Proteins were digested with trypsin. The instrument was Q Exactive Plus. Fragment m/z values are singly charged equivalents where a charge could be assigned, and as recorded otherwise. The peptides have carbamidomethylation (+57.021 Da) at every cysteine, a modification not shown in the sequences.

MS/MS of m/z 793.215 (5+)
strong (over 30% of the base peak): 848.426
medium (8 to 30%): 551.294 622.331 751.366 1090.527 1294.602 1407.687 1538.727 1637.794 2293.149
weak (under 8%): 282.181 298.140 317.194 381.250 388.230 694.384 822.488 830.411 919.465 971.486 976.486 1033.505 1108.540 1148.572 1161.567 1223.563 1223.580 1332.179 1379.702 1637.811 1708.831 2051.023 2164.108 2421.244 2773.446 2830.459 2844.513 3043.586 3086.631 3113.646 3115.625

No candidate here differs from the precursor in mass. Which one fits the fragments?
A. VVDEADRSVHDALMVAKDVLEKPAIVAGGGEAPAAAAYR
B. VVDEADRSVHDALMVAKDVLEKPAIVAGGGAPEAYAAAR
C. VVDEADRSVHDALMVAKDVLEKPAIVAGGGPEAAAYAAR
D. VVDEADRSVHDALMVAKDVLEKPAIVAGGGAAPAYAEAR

VVDEADRSVHDALMVAKDVLEKPAIVAGGGAPEAYAAAR, listed as B. For the b and y ions, the match counts are 20 for A, 24 for B, 21 for C and 19 for D.

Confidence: very high, 99%
Assigned peaks:
m/z 317.19: y3 +AAR
m/z 388.23: y4 +A
m/z 551.29: y5 +Y
m/z 622.33: y6 +A
m/z 751.37: y7 +E
m/z 848.43: y8 +P
m/z 919.47: y9 +A
m/z 976.49: y10 +G
m/z 1033.51: y11 +G
m/z 1090.53: y12 +G
m/z 1161.57: y13 +A
m/z 971.49: b9
m/z 1108.54: b10 +H
m/z 1223.56: b11 +D
m/z 1294.60: b12 +A
m/z 1407.69: b13 +L
m/z 1538.73: b14 +M
m/z 1637.79: b15 +V
m/z 1708.83: b16 +A
m/z 2051.02: b19 +KDV
m/z 2164.11: b20 +L
m/z 2293.15: b21 +E
m/z 2421.24: b22 +K
m/z 3043.59: b30
m/z 830.41: y8-H2O
m/z 282.18: int PAI
m/z 298.14: int APE
m/z 381.25: int PAIV